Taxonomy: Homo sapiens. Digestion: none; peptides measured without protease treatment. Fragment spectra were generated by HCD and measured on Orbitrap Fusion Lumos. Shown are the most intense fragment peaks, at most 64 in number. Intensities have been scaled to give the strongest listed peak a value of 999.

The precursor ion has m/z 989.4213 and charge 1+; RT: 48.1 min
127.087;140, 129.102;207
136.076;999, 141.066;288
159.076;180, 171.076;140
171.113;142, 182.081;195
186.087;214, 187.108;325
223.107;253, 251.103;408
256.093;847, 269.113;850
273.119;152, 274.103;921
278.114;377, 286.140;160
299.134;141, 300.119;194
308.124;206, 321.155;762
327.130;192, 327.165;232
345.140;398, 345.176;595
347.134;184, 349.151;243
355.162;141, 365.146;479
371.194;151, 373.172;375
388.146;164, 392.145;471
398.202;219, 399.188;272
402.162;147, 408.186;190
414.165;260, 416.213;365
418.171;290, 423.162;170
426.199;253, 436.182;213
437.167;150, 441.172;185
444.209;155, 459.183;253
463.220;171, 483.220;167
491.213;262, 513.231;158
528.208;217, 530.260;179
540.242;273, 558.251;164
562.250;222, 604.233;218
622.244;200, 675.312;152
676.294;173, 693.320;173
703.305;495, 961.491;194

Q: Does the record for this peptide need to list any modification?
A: No reportable modification.

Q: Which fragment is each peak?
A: 182.081 -> y1+; 269.113 -> y2+; 159.076 -> b2+; 274.103 -> b3+; 373.172 -> b4+; 444.209 -> b5+; 558.251 -> b7+; 251.103 -> y2-H2O+; 414.165 -> y3-H2O+; 528.208 -> y5-H2O+; 426.199 -> b5-H2O+; 483.220 -> b6-H2O+; 540.242 -> b7-H2O+; 703.305 -> b8-H2O+; 345.176 -> a4+; 416.213 -> a5+; 530.260 -> a7+; 186.087 -> int(AGG); 278.114 -> int(GGY); 286.140 -> int(DVA); 308.124 -> int(GYS); 349.151 -> int(AGGY); 365.146 -> int(GGYS); 136.076 -> Imm-Y

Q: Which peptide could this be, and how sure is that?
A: GTDVAGGYSY (very strong, 99%)

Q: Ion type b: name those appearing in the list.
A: b2, b3, b4, b5 and b7.